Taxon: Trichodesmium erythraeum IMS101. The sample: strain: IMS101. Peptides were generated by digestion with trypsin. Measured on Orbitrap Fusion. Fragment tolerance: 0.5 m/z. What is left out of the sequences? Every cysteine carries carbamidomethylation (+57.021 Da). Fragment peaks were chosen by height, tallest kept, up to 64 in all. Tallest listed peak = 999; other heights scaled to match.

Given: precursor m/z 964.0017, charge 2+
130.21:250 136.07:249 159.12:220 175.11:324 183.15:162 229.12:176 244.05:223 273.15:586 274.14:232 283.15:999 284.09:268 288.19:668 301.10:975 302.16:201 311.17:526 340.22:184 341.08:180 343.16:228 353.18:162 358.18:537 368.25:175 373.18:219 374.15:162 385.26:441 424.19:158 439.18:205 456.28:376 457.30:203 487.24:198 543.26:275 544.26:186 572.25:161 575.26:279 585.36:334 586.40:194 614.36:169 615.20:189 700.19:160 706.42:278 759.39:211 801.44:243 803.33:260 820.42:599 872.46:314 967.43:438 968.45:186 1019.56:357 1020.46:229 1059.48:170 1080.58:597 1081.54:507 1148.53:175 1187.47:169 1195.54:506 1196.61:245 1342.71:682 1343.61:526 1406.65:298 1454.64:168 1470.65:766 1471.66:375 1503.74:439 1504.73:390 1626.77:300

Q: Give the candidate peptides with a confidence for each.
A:
#1 FYLPSGNEFALLATDIR: high

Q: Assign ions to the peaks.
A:
283.15	a2
288.19	y2
311.17	b2
1503.74	y14
1504.73	y14 isotope
1019.56	y9
175.11	y1
872.46	y8
1406.65	y13
575.26	y5
136.07	Imm-Y
801.44	y7
1020.46	y9 isotope
487.24	y4-NH3
1148.53	y10
424.19	b3

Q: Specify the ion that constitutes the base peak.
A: The annotation at m/z 283.15 is a2, which stands for the first 2 residues (FY), charge 1+, minus CO.

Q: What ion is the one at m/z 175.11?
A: The peak at m/z 175.11 belongs to y1, i.e. the last residue (R), charge 1+.